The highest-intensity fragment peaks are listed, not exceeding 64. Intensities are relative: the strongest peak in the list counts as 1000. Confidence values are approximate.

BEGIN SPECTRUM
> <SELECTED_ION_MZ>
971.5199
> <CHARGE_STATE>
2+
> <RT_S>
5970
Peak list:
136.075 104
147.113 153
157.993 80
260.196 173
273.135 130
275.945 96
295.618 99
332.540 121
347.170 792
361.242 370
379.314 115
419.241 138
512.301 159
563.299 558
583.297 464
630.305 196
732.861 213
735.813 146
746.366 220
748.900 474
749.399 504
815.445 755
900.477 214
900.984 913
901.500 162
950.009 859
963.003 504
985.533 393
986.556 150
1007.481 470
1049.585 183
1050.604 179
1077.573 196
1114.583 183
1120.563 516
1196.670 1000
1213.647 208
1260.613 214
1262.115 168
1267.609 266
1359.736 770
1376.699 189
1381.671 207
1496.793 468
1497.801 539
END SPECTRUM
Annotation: Y immonium at 136.075, y1 at 147.113, y2 at 260.196, b3 at 347.170, y3 at 361.242, b5 at 583.297, b12-18^2+ at 732.861, b6 at 746.366, y12^2+ at 748.900, y12^2+ isotope at 749.399, y15^2+ at 900.477, prec-17^2+ at 963.003, b8 at 1007.481, y9 at 1049.585, b9 at 1120.563, y10 at 1196.670, b10 at 1267.609, y11 at 1359.736, b11 at 1381.671, y12 at 1496.793, y12 isotope at 1497.801
Candidates:
- (+43.01)-VFGVHYFNIFNTVTLK	secure
Modifications: carbamylation on the N-terminus
Formula: C94H136N22O23
Calculated monoisotopic mass: 1941.0149 Da
Bond coverage: 13 of 15
Protein: RecQ-like DNA helicase BLM (BLM, P54132)
Location: 1232-1247
Taxon: Homo sapiens
Measured neutral mass: 1941.025 Da
Order not shown by the fragments: F2-G3, T12-V13

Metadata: Biological source: Homo sapiens. Recorded for this sample: strain: U2OS; treatment: hydroxyurea; time: 24 h; extract: His10-SUMO-2 conjugate purification (denaturing). The proteins had been digested by trypsin. Frag. method: HCD.